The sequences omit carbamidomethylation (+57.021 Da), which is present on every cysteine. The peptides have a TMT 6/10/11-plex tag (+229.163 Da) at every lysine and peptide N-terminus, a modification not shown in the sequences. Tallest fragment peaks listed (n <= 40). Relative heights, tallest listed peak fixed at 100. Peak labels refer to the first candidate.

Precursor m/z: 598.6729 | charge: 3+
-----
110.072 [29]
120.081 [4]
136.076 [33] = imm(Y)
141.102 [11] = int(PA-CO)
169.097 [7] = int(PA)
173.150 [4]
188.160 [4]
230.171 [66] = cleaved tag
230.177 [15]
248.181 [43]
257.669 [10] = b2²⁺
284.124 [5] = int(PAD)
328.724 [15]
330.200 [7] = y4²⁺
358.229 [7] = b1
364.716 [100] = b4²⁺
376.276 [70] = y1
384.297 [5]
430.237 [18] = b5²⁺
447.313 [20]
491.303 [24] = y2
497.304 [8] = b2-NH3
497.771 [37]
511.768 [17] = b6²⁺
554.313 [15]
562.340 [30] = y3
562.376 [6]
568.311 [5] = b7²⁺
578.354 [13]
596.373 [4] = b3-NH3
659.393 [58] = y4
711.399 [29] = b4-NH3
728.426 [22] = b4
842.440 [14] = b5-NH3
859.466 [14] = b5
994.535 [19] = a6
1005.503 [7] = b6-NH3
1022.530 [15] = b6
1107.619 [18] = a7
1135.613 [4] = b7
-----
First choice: QRVDMYLPADK
P(correct): 0.99
Modified residues: only the fixed ones; Formula: C74[13C]8H134N18[15N]2O22S; Calculated monoisotopic mass: 1792.9911 Da; Mass error: +3.2 ppm; Explained intensity: 75%; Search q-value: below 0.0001; From protein: Sucrase-isomaltase, intestinal (SI, P14410); Protein's organism: Homo sapiens; Measured neutral mass: 1792.997 Da; Stretches of unproven order: V3-D4

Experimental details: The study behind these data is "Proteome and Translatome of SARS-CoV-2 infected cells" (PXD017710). The specimen is from Homo sapiens. Experimental condition: run type: fraction series; material: cells; fraction: 4. The proteins underwent trypsin digestion. Spectra were recorded on Q Exactive HF using HCD fragmentation.